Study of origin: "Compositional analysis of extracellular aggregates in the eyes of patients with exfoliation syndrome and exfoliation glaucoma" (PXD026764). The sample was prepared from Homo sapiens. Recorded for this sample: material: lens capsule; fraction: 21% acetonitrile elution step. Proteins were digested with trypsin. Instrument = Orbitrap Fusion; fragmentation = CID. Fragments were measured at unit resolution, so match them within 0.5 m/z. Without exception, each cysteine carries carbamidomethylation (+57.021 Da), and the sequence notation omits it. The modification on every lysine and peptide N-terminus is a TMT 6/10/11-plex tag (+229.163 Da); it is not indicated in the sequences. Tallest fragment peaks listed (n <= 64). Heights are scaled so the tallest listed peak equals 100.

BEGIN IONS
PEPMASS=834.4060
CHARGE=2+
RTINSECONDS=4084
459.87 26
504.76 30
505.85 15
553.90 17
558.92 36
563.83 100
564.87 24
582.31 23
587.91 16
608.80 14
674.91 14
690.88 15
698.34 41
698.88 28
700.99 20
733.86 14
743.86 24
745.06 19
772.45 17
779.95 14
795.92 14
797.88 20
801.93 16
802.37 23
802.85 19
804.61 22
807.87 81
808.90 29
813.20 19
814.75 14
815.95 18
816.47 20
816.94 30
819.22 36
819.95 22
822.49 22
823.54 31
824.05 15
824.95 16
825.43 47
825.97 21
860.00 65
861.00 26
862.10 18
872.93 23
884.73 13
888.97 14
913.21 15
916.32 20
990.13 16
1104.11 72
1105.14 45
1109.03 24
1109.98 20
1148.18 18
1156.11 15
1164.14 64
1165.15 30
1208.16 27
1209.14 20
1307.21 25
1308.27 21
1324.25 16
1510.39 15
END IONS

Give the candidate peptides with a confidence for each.
MVVWDEDGFQGR [good, 95%]

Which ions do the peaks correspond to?
563.83  y5
807.87  y7
1109.03  y9
1208.16  y10
1307.21  y11
459.87  b2
558.92  b3
745.06  b4
860.00  b5
1104.11  b7
825.43  precursor-H2O++
564.87  y5 isotope
808.90  y7 isotope
861.00  b5 isotope
1105.14  b7 isotope
1109.98  y9 isotope
1209.14  y10 isotope